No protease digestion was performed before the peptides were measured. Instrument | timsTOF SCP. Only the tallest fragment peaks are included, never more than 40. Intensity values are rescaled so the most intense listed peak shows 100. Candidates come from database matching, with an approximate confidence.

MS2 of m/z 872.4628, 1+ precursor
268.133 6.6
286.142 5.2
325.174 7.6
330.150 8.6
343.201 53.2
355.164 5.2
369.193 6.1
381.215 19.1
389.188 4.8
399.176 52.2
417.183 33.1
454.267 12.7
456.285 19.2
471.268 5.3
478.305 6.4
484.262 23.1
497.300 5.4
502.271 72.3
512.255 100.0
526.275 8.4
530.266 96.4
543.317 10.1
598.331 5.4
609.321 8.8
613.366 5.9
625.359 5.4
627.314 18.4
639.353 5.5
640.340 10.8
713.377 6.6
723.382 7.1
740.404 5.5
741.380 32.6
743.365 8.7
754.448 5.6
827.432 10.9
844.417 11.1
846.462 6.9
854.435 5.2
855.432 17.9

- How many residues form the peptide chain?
  Its length is 8 residues.

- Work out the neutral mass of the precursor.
  871.456 Da, from (m/z − 1.00728) × 1.

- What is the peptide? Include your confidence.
  MPTSLPNL - near certain

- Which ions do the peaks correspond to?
  b5-H2O 512.255
b5 530.266
a5 502.271
y3 343.201
b4-H2O 399.176
b4 417.183
y4 456.285
b6 627.314
precursor-NH3 855.432
y5 543.317
b3 330.150
internal PTS-H2O 268.133
internal PTS 286.142
a4 389.188

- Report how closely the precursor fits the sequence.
  Computed m/z 872.4546, giving +9.4 ppm error.

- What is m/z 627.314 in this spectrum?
  m/z 627.314 corresponds to b6, i.e. the first 6 residues (MPTSLP), charge 1+.